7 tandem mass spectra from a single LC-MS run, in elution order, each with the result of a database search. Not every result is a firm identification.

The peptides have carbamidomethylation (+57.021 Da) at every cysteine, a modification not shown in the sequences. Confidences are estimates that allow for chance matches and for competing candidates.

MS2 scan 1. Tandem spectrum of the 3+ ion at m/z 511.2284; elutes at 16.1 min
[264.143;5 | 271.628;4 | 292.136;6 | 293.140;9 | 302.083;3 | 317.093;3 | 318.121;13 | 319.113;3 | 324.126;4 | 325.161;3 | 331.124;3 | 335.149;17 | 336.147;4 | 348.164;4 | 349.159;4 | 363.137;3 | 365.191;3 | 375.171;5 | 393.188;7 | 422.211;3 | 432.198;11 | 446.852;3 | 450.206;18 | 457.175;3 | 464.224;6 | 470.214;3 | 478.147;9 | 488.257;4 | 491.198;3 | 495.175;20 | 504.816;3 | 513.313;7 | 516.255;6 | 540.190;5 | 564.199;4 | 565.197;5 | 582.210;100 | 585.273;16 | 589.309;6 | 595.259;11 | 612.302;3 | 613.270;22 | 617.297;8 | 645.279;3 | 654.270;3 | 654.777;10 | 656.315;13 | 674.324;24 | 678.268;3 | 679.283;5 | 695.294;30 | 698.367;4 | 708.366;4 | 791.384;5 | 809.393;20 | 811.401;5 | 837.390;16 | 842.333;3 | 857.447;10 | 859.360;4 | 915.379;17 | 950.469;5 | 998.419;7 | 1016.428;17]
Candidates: {"(pyro)-ELPGHTGYLSCCR": "60%"}
Labelled peaks:
[264.143;5 none | 271.628;4 none | 292.136;6 none | 293.140;9 none | 302.083;3 none | 317.093;3 none | 318.121;13 y2-NH3 | 319.113;3 none | 324.126;4 none | 325.161;3 none | 331.124;3 none | 335.149;17 y2 | 336.147;4 none | 348.164;4 none | 349.159;4 none | 363.137;3 none | 365.191;3 none | 375.171;5 none | 393.188;7 int. PGHT | 422.211;3 none | 432.198;11 none | 446.852;3 none | 450.206;18 int. PGHTG | 457.175;3 none | 464.224;6 none | 470.214;3 none | 478.147;9 none | 488.257;4 a5 | 491.198;3 none | 495.175;20 y3 | 504.816;3 none | 513.313;7 none | 516.255;6 b5 | 540.190;5 none | 564.199;4 y4-H2O | 565.197;5 none | 582.210;100 y4 | 585.273;16 none | 589.309;6 a6 | 595.259;11 none | 612.302;3 none | 613.270;22 int. PGHTGY | 617.297;8 b6 | 645.279;3 y11-H2O(2+) | 654.270;3 none | 654.777;10 none | 656.315;13 b7-H2O | 674.324;24 b7 | 678.268;3 y5-NH3 | 679.283;5 b12(2+) | 695.294;30 y5 | 698.367;4 none | 708.366;4 none | 791.384;5 none | 809.393;20 a8 | 811.401;5 none | 837.390;16 b8 | 842.333;3 none | 857.447;10 none | 859.360;4 none | 915.379;17 y7 | 950.469;5 b9 | 998.419;7 y8-H2O | 1016.428;17 y8]

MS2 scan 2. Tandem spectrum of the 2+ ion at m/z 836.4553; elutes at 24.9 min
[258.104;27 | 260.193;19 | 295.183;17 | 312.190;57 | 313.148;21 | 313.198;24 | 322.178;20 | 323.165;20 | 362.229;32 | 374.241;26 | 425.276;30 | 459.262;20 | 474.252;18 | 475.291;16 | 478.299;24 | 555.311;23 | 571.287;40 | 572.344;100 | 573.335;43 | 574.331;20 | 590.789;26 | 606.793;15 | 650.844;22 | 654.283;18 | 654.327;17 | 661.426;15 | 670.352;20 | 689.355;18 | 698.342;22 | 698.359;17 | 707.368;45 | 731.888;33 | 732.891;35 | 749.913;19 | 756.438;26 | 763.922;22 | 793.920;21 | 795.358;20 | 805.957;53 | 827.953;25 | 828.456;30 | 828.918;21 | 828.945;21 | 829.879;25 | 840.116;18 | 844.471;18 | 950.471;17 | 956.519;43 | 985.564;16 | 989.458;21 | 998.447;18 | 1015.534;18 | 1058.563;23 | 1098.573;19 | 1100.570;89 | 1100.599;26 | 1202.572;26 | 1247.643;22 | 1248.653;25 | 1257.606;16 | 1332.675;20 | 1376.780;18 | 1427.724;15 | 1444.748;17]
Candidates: {"PITIFQERDPTNIK": "99%"}
Precursor mass error: -1.9 ppm; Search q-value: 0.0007; Order taken from the database: P1-T3, Q6-R8, I13-K14
Labelled peaks:
[258.104;27 none | 260.193;19 y2 | 295.183;17 none | 312.190;57 b3 | 313.148;21 int. PTN | 313.198;24 none | 322.178;20 none | 323.165;20 none | 362.229;32 none | 374.241;26 y3 | 425.276;30 b4 | 459.262;20 none | 474.252;18 none | 475.291;16 y4 | 478.299;24 none | 555.311;23 y5-NH3 | 571.287;40 none | 572.344;100 b5 | 573.335;43 none | 574.331;20 none | 590.789;26 none | 606.793;15 none | 650.844;22 none | 654.283;18 none | 654.327;17 none | 661.426;15 none | 670.352;20 y6-NH3 | 689.355;18 none | 698.342;22 b12-NH3(2+) | 698.359;17 none | 707.368;45 none | 731.888;33 none | 732.891;35 none | 749.913;19 none | 756.438;26 none | 763.922;22 none | 793.920;21 none | 795.358;20 none | 805.957;53 none | 827.953;25 parent-NH3(2+) | 828.456;30 parent-NH3(2+) M+1 | 828.918;21 none | 828.945;21 none | 829.879;25 none | 840.116;18 none | 844.471;18 none | 950.471;17 none | 956.519;43 none | 985.564;16 b8 | 989.458;21 none | 998.447;18 none | 1015.534;18 none | 1058.563;23 none | 1098.573;19 none | 1100.570;89 b9 | 1100.599;26 none | 1202.572;26 none | 1247.643;22 y10 | 1248.653;25 y10 M+1 | 1257.606;16 none | 1332.675;20 none | 1376.780;18 none | 1427.724;15 none | 1444.748;17 y12-NH3]

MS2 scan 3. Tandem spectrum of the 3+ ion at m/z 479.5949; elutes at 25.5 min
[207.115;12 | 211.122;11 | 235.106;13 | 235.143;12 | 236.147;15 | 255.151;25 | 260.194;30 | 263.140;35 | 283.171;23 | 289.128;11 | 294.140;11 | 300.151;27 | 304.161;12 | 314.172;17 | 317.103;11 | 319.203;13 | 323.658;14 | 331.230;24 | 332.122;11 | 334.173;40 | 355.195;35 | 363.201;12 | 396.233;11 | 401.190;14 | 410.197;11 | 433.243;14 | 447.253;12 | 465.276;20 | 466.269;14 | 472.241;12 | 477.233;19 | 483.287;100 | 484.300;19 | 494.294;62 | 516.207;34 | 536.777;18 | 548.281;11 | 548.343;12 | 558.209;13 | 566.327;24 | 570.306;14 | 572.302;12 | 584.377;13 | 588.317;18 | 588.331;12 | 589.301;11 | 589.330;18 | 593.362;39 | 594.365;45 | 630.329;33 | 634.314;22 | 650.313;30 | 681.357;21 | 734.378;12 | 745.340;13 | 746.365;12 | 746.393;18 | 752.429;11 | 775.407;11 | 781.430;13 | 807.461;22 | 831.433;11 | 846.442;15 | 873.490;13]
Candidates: {"KT(-h2o)VTAM(ox)DVVYALK": "45%", "KTVT(-h2o)AM(ox)DVVYALK": "40%"}
The fragments leave the site open.
Labelled peaks, taking the likeliest candidate:
[207.115;12 none | 211.122;11 none | 235.106;13 none | 235.143;12 none | 236.147;15 none | 255.151;25 none | 260.194;30 y2 | 263.140;35 none | 283.171;23 none | 289.128;11 none | 294.140;11 none | 300.151;27 none | 304.161;12 none | 314.172;17 int. DVV | 317.103;11 none | 319.203;13 none | 323.658;14 none | 331.230;24 y3 | 332.122;11 none | 334.173;40 int. VYA | 355.195;35 int. T(-h2o)VTA | 363.201;12 none | 396.233;11 none | 401.190;14 none | 410.197;11 none | 433.243;14 int. VVYA | 447.253;12 none | 465.276;20 b5-H2O | 466.269;14 b5-NH3 | 472.241;12 b9(2+) | 477.233;19 int. DVVY | 483.287;100 b5 | 484.300;19 none | 494.294;62 y4 | 516.207;34 none | 536.777;18 none | 548.281;11 none | 548.343;12 none | 558.209;13 none | 566.327;24 b6-CH4SO | 570.306;14 none | 572.302;12 none | 584.377;13 none | 588.317;18 none | 588.331;12 none | 589.301;11 b11(2+) | 589.330;18 none | 593.362;39 y5 | 594.365;45 none | 630.329;33 b6 | 634.314;22 none | 650.313;30 none | 681.357;21 none | 734.378;12 none | 745.340;13 b7 | 746.365;12 none | 746.393;18 none | 752.429;11 none | 775.407;11 none | 781.430;13 none | 807.461;22 y7 | 831.433;11 none | 846.442;15 none | 873.490;13 none]

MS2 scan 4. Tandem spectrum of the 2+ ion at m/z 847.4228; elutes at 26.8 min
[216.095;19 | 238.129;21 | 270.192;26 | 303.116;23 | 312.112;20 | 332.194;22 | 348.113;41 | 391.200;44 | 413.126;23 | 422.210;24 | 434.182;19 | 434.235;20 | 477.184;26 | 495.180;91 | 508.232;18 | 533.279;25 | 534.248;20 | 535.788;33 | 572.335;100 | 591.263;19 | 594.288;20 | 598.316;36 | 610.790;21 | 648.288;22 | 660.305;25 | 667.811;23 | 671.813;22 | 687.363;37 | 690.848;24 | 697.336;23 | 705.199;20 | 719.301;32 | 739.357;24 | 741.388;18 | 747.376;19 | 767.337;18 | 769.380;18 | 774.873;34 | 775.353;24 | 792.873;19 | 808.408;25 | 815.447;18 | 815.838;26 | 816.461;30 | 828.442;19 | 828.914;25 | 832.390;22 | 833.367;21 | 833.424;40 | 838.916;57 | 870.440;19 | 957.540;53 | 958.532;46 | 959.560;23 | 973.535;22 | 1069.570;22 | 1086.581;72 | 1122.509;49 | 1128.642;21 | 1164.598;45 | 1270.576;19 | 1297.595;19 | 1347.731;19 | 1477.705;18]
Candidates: {"EW(diox)FLEAAKDPSAVAK": "90%"}
Precursor mass error: -2.9 ppm; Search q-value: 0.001; Order taken from the database: E1-W2, P10-K15
Labelled peaks:
[216.095;19 none | 238.129;21 none | 270.192;26 none | 303.116;23 none | 312.112;20 none | 332.194;22 none | 348.113;41 b2 | 391.200;44 none | 413.126;23 none | 422.210;24 none | 434.182;19 none | 434.235;20 none | 477.184;26 b3-H2O | 495.180;91 b3 | 508.232;18 none | 533.279;25 none | 534.248;20 none | 535.788;33 none | 572.335;100 y6 | 591.263;19 none | 594.288;20 none | 598.316;36 none | 610.790;21 none | 648.288;22 none | 660.305;25 none | 667.811;23 none | 671.813;22 none | 687.363;37 y7 | 690.848;24 none | 697.336;23 none | 705.199;20 none | 719.301;32 b5-H2O | 739.357;24 none | 741.388;18 none | 747.376;19 none | 767.337;18 none | 769.380;18 none | 774.873;34 none | 775.353;24 none | 792.873;19 none | 808.408;25 none | 815.447;18 y8 | 815.838;26 none | 816.461;30 none | 828.442;19 none | 828.914;25 none | 832.390;22 none | 833.367;21 none | 833.424;40 none | 838.916;57 parent-NH3(2+) | 870.440;19 none | 957.540;53 y10 | 958.532;46 none | 959.560;23 none | 973.535;22 none | 1069.570;22 y11-NH3 | 1086.581;72 y11 | 1122.509;49 b9 | 1128.642;21 none | 1164.598;45 none | 1270.576;19 none | 1297.595;19 none | 1347.731;19 none | 1477.705;18 none]

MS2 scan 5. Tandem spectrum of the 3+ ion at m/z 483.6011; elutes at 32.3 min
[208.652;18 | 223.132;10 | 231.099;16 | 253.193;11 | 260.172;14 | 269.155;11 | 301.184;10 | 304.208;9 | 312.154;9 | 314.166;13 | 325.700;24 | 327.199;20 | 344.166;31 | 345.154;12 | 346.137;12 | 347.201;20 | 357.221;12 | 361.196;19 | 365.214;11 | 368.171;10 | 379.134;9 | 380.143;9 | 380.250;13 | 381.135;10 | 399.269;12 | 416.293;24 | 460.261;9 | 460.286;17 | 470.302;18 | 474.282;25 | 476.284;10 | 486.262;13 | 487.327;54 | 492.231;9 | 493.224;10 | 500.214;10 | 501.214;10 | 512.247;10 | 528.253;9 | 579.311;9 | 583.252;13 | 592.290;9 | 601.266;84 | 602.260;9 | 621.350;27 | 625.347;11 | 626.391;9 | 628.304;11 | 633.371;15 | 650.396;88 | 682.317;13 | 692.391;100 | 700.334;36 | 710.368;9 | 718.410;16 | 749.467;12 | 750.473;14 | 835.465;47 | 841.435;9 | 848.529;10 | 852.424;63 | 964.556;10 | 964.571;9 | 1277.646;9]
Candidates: {"T(-h2o)VTAMDVVYALKR": "15%", "TVT(-h2o)AMDVVYALKR": "15%", "TVTAMD(-h2o)VVYALKR": "10%"}
The fragments leave the site open.
Labelled peaks, taking the likeliest candidate:
[208.652;18 y3(2+) | 223.132;10 none | 231.099;16 none | 253.193;11 none | 260.172;14 none | 269.155;11 none | 301.184;10 none | 304.208;9 none | 312.154;9 none | 314.166;13 none | 325.700;24 y5(2+) | 327.199;20 none | 344.166;31 none | 345.154;12 none | 346.137;12 none | 347.201;20 none | 357.221;12 none | 361.196;19 none | 365.214;11 none | 368.171;10 none | 379.134;9 none | 380.143;9 none | 380.250;13 none | 381.135;10 none | 399.269;12 y3-NH3 | 416.293;24 y3 | 460.261;9 none | 460.286;17 none | 470.302;18 y4-NH3 | 474.282;25 none | 476.284;10 int. YALK | 486.262;13 none | 487.327;54 y4 | 492.231;9 none | 493.224;10 none | 500.214;10 none | 501.214;10 none | 512.247;10 none | 528.253;9 none | 579.311;9 none | 583.252;13 b6-H2O | 592.290;9 none | 601.266;84 b6 | 602.260;9 none | 621.350;27 none | 625.347;11 none | 626.391;9 none | 628.304;11 none | 633.371;15 y5-NH3 | 650.396;88 y5 | 682.317;13 b7-H2O | 692.391;100 none | 700.334;36 b7 | 710.368;9 none | 718.410;16 none | 749.467;12 y6 | 750.473;14 none | 835.465;47 none | 841.435;9 none | 848.529;10 y7 | 852.424;63 none | 964.556;10 none | 964.571;9 none | 1277.646;9 none]

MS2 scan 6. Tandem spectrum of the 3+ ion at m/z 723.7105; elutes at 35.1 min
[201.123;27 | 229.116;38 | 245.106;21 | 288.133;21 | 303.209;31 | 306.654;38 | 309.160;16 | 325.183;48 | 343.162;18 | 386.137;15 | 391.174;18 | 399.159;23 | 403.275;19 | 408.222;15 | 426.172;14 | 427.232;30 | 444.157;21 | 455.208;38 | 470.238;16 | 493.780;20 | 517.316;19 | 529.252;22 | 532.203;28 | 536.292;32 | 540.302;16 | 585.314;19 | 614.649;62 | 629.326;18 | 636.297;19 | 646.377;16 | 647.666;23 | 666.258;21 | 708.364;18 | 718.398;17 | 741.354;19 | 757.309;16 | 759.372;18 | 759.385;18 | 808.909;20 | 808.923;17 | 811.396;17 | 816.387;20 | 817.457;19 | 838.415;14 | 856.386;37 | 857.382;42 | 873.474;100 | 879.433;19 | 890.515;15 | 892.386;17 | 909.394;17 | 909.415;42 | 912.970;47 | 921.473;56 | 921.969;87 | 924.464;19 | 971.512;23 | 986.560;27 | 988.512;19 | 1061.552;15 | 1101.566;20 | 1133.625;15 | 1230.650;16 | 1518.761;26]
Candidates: {"VEVPQVTWEDIGGLEDVKR": "99%"}
Precursor mass error: -0.8 ppm; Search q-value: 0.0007; Source protein: Transitional endoplasmic reticulum ATPase (Vcp, Q01853); Organism: Mus musculus; Order taken from the database: V1-E2, P4-Q5, T7-W8, E9-D10, G12-E15, D16-V17, K18-R19
Labelled peaks:
[201.123;27 a2 | 229.116;38 b2 | 245.106;21 none | 288.133;21 none | 303.209;31 y2 | 306.654;38 none | 309.160;16 none | 325.183;48 none | 343.162;18 int. DIGG | 386.137;15 none | 391.174;18 none | 399.159;23 none | 403.275;19 none | 408.222;15 none | 426.172;14 none | 427.232;30 none | 444.157;21 none | 455.208;38 none | 470.238;16 none | 493.780;20 y9(2+) | 517.316;19 y4 | 529.252;22 none | 532.203;28 int. TWED | 536.292;32 none | 540.302;16 none | 585.314;19 none | 614.649;62 y16(3+) | 629.326;18 y5-NH3 | 636.297;19 none | 646.377;16 none | 647.666;23 none | 666.258;21 none | 708.364;18 none | 718.398;17 none | 741.354;19 int. PQVTWE | 757.309;16 none | 759.372;18 none | 759.385;18 y13(2+) | 808.909;20 none | 808.923;17 y14(2+) | 811.396;17 none | 816.387;20 none | 817.457;19 none | 838.415;14 none | 856.386;37 none | 857.382;42 none | 873.474;100 y8 | 879.433;19 none | 890.515;15 none | 892.386;17 none | 909.394;17 none | 909.415;42 none | 912.970;47 y16-NH3(2+) | 921.473;56 y16(2+) | 921.969;87 y16(2+) M+1 | 924.464;19 none | 971.512;23 none | 986.560;27 y9 | 988.512;19 none | 1061.552;15 none | 1101.566;20 none | 1133.625;15 none | 1230.650;16 y11 | 1518.761;26 none]

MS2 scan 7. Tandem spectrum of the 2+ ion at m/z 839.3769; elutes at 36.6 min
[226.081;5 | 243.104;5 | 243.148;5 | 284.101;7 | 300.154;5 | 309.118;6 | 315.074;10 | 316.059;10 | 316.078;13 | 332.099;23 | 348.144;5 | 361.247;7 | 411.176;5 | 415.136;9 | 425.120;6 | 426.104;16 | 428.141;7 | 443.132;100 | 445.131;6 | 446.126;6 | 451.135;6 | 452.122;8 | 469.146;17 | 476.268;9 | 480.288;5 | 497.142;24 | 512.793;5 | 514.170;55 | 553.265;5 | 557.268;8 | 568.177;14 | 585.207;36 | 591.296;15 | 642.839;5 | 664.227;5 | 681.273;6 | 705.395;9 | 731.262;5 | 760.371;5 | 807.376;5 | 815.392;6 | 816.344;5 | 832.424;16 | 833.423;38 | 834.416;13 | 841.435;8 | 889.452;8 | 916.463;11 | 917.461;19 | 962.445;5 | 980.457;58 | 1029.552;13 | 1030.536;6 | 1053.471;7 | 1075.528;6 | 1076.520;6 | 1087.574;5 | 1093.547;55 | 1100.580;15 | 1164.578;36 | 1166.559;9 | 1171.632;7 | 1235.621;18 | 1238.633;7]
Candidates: {"CGNQ(-nh3)AAIM(ox)ELDDTLK": "70%"}
Labelled peaks:
[226.081;5 int. NQ(-nh3) | 243.104;5 none | 243.148;5 none | 284.101;7 none | 300.154;5 none | 309.118;6 none | 315.074;10 b3-NH3 | 316.059;10 none | 316.078;13 none | 332.099;23 b3 | 348.144;5 none | 361.247;7 y3 | 411.176;5 none | 415.136;9 a4 | 425.120;6 b4-H2O | 426.104;16 b4-NH3 | 428.141;7 none | 443.132;100 b4 | 445.131;6 none | 446.126;6 none | 451.135;6 none | 452.122;8 none | 469.146;17 none | 476.268;9 y4 | 480.288;5 none | 497.142;24 b5-NH3 | 512.793;5 none | 514.170;55 b5 | 553.265;5 none | 557.268;8 none | 568.177;14 b6-NH3 | 585.207;36 b6 | 591.296;15 y5 | 642.839;5 none | 664.227;5 none | 681.273;6 none | 705.395;9 none | 731.262;5 none | 760.371;5 none | 807.376;5 parent-CH4SO(2+) | 815.392;6 none | 816.344;5 none | 832.424;16 none | 833.423;38 y7 | 834.416;13 none | 841.435;8 none | 889.452;8 none | 916.463;11 y8-CH4SO | 917.461;19 none | 962.445;5 y8-H2O | 980.457;58 y8 | 1029.552;13 none | 1030.536;6 none | 1053.471;7 none | 1075.528;6 y9-H2O | 1076.520;6 y9-NH3 | 1087.574;5 none | 1093.547;55 y9 | 1100.580;15 y10-CH4SO | 1164.578;36 y10 | 1166.559;9 none | 1171.632;7 none | 1235.621;18 y11 | 1238.633;7 none]

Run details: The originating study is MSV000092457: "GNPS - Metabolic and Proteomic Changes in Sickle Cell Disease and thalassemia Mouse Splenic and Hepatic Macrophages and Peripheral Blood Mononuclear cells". The sample is from Mus musculus. The study asks how macrophage metabolism and proteome are reprogrammed in two mouse models of beta-globin disorders: Berkeley sickle cell mice (Berk-ss) and beta-thalassemia mice (Hbbth3/+). Both are compared with background C57BL6/J mice. Spleen macrophages, liver macrophages and peripheral blood mononuclear cells were profiled by metabolomics and proteomics. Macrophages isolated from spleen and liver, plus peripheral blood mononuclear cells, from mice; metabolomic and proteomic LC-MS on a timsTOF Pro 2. Recorded for this sample: material: spleen macrophages; health: beta-thalassemia; genotype: Hbbth3/+ (heterozygous beta1/beta2 globin deletion). Proteins were proteolysed with trypsin. Instrument: timsTOF Pro 2.